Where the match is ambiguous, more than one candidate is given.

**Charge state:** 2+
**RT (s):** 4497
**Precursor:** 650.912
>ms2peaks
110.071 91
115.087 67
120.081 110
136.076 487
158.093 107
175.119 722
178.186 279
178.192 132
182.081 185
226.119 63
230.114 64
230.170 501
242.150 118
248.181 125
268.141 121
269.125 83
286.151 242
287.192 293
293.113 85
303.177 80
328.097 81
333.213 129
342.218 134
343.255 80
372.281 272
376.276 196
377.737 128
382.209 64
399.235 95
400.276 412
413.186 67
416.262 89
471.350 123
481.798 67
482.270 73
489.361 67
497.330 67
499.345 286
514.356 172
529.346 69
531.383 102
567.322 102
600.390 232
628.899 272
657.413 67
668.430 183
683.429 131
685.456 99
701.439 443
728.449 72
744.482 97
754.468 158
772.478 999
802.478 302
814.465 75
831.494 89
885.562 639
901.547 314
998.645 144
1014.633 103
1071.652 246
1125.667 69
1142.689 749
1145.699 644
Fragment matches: 175.12 = y1, 303.18 = y2, 416.26 = y3, 529.35 = y4, 802.48 = y7, 901.55 = y8, 1014.63 = y9, 287.19 = b1, 400.28 = b2, 499.35 = b3, 600.39 = b4, 701.44 = b5, 772.48 = b6, 885.56 = b7, 998.65 = b8, 158.09 = y1-NH3, 286.15 = y2-NH3, 399.24 = y3-NH3, 683.43 = b5-H2O, 754.47 = b6-H2O, 372.28 = a2, 471.35 = a3, 744.48 = a6, 242.15 = internal IQ, 230.17 = whole tag
Candidates, best first:
  [TMT6plex]-GLVTTAIIQR, 99%
Formula: C55[13C]4H106N15[15N]O16
Monoisotopic mass: 1299.8077 Da
Matched intensity: 54%
Bond coverage: 9 of 9
Neutral mass: 1299.809 Da

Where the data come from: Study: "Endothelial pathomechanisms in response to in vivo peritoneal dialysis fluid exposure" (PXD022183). organism=Homo sapiens. Enzyme: trypsin. Measured on Q Exactive (HCD).